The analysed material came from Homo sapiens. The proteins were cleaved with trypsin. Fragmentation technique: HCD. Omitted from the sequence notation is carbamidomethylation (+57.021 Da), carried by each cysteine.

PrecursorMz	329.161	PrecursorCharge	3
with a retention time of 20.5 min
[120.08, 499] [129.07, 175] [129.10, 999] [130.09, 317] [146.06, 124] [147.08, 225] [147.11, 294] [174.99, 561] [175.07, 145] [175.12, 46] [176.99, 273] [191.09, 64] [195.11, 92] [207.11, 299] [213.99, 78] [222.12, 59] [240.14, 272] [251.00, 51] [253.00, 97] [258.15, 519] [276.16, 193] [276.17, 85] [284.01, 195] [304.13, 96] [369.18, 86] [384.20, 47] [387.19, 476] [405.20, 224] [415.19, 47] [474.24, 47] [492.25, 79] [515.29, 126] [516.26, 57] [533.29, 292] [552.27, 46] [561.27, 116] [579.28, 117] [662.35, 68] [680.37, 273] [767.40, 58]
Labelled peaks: 129.10 y(1)-H2O, 258.15 y(2)-H2O, 120.08 F immonium, 387.19 y(3)-H2O, 130.09 y(1)-NH3, 147.11 y(1), 533.29 y(4), 680.37 y(5), 147.08 internal SS-CO, 405.20 y(3), 276.16 y(2), 175.07 internal SS, 515.29 y(4)-H2O, 276.17 internal FK, 492.25 internal SFKE, 662.35 y(5)-H2O, 191.09 a(2), 767.40 y(6), 384.20 y(6)^2
Best candidate: MSSFKEEK (firm, 99%)
Mods: none
Molecular formula: C42H68N10O15S
Calculated mass: 984.4586 Da
Backbone bonds with an ion: 6 of 7
Species: Homo sapiens